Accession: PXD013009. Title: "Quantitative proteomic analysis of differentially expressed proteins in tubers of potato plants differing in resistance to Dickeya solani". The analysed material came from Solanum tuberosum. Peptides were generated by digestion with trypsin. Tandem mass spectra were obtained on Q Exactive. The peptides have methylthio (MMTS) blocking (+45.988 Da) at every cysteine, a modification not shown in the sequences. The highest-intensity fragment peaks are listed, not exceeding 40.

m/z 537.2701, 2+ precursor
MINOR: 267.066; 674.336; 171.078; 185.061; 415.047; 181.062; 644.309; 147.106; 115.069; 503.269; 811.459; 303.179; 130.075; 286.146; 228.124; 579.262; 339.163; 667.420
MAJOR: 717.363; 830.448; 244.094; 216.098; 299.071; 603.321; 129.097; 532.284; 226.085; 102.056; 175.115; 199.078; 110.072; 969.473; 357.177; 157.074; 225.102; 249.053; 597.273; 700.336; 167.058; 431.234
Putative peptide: NELNATQQR
Match probability: 99%
Precursor mass error: -0.5 ppm
Intensity explained: 53%
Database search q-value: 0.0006
Neutral mass: 1072.526 Da
Order not shown by the fragments: N1-E2, Q8-R9
Peak labels: y2 303.179, y3 431.234, y4 532.284, y5 603.321, y6 717.363, y7 830.448, b2 244.094, b3 357.177, y6-NH3 700.336, b2-H2O 226.085, b3-H2O 339.163, a2 216.098, E immonium 102.056